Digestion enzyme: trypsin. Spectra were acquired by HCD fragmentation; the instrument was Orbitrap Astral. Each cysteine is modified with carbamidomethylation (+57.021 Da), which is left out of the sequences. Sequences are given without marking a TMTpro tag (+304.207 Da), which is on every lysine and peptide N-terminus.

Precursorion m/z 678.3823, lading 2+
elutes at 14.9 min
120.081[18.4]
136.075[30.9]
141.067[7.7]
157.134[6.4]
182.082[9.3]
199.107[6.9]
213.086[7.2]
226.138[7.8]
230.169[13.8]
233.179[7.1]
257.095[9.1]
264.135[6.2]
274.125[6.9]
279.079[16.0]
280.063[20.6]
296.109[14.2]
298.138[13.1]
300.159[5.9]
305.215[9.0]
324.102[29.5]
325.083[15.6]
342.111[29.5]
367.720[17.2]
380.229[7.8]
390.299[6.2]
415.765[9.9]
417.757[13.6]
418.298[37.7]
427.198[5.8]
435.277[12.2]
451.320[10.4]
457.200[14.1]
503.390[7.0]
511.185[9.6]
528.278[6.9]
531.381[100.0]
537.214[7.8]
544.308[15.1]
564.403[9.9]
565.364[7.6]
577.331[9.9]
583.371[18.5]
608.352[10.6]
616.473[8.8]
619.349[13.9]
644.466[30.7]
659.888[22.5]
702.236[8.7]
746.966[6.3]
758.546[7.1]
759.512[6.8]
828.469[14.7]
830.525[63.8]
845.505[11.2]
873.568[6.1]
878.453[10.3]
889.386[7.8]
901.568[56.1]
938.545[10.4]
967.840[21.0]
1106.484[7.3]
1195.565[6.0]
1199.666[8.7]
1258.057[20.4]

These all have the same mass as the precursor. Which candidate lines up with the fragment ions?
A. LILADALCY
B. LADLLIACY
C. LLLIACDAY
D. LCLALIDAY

The answer is A, LILADALCY. Totals of matched b and y ions: 7 for A, 4 for B, 4 for C and 2 for D.

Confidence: confident, 99%
Fragment ions:
| m/z | ion |
|---|---|
| 136.08 | Imm-Y |
| 182.08 | y1+ |
| 305.22 | intact tag |
| 324.10 | y2-H2O+ |
| 342.11 | y2+ |
| 390.30 | a1+ |
| 418.30 | b1+ |
| 503.39 | a2+ |
| 531.38 | b2+ |
| 616.47 | a3+ |
| 644.47 | b3+ |
| 830.53 | b5+ |
| 873.57 | a6+ |
| 901.57 | b6+ |